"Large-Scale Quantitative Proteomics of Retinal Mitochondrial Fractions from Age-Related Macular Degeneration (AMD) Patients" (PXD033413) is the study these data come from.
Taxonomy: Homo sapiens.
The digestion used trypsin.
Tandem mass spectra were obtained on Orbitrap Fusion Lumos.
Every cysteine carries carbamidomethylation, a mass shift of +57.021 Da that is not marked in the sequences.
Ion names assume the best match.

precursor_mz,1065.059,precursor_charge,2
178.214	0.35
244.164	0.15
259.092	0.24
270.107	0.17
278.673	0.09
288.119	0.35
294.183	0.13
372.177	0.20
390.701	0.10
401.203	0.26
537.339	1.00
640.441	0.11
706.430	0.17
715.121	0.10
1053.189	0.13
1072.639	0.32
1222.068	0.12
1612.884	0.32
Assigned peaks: 244.16 y2 +PK, 537.34 y5 +PPV, 1072.64 y10, 259.09 b2 +EE, 372.18 b3 +L, 294.18 internal VPP
Sequence: EELIEEWQPEPLVPPVPK (confidence 0.90)
PTMs: none; Theoretical neutral mass: 2128.1092 Da; Explained intensity: 47%; Backbone bonds with an ion: 5 of 17; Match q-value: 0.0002; Source protein: Serine palmitoyltransferase 1 (SPTLC1, O15269); Residues: 58-75; Organism: Homo sapiens; Order taken from the database: I4-Q8, P9-V13, P14-V16, P17-K18